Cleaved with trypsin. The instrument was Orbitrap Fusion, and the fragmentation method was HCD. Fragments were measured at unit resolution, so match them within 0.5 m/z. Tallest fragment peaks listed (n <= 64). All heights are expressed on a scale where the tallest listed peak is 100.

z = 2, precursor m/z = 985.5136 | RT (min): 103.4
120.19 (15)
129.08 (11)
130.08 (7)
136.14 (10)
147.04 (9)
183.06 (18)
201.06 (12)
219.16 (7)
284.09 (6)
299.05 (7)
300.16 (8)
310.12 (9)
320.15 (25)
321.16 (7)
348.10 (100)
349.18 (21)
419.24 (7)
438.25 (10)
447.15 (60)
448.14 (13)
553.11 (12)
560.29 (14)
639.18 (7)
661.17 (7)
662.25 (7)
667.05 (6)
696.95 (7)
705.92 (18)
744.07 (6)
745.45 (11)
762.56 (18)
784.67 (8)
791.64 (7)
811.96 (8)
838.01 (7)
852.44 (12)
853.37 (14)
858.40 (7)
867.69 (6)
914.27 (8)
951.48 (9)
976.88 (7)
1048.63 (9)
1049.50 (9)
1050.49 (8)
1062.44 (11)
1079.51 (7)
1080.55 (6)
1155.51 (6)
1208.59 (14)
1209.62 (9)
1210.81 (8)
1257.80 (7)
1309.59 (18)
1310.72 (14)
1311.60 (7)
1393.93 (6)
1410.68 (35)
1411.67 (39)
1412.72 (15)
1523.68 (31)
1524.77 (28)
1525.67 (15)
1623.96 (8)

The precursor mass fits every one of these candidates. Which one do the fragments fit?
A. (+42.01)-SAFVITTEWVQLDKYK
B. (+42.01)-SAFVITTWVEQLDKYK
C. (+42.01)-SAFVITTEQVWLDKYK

(+42.01)-SAFVITTEQVWLDKYK, choice C.

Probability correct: 0.99
Annotation:
120.19  F immonium
129.08  y1-H2O
136.14  Y immonium
147.04  y1
183.06  b2-H2O
201.06  b2
310.12  y2
320.15  a3
348.10  b3
419.24  a4
438.25  y3
447.15  b4
448.14  b4 13C
553.11  y4
560.29  b5
661.17  b6
696.95  y11-H2O 2+
705.92  y11 2+
762.56  y12 2+
811.96  y13 2+
852.44  y6
951.48  y7
1062.44  y8-NH3
1079.51  y8
1080.55  y8 13C
1208.59  y9
1209.62  y9 13C
1309.59  y10
1310.72  y10 13C
1410.68  y11
1523.68  y12
1524.77  y12 13C